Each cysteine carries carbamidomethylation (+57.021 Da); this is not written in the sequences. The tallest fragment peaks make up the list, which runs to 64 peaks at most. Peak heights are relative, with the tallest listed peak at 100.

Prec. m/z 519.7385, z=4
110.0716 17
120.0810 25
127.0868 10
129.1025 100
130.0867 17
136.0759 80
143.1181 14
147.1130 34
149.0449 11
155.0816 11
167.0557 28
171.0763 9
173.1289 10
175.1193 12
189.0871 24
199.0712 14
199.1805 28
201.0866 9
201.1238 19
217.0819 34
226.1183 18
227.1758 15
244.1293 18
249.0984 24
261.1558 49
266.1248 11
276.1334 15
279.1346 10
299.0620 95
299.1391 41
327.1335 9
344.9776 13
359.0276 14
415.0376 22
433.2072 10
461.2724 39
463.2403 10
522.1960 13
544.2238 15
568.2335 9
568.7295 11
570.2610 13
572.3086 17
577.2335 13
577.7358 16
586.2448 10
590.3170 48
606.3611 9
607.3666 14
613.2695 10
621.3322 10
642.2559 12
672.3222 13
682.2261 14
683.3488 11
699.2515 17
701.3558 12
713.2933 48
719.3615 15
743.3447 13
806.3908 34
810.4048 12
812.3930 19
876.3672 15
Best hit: QHSDACKAESGVSEESLNK - 0.99
PTMs: only the fixed ones | Precursor mass error: +1.1 ppm | Explained intensity: 38% | Bond coverage: 10 of 18 | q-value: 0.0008 | Observed mass: 2074.925 Da | Residues the ladder does not order: Q1-H2, S3-C6, K7-G11
What each peak is: y1+ (147.11), y2+ (261.16), y4+ (461.27), y5+ (590.32), y6+ (719.36), y7+ (806.39), b2+ (266.12), b6+ (699.25), b11++ (586.24), b16+++ (568.23), y1-H2O+ (129.10), y1-NH3+ (130.09), y2-NH3+ (244.13), y5-H2O+ (572.31), b2-NH3+ (249.10), b5-NH3+ (522.20), b6-NH3+ (682.23), b11-H2O++ (577.23), b11-NH3++ (577.74), imm. H (110.07)

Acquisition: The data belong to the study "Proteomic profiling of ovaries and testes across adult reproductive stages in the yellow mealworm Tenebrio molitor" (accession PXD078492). The sample material stems from Tenebrio molitor. Gonad proteins digested to peptides; EASY-nLC 1200 with C18 trap and 15 cm analytical column, 120-min gradient, Q Exactive HF, data-dependent acquisition. Conditions of this sample: material: ovary; time: 1 days post-eclosion. The protein sample was treated with trypsin for digestion. MS instrument: Q Exactive HF | fragmentation: HCD.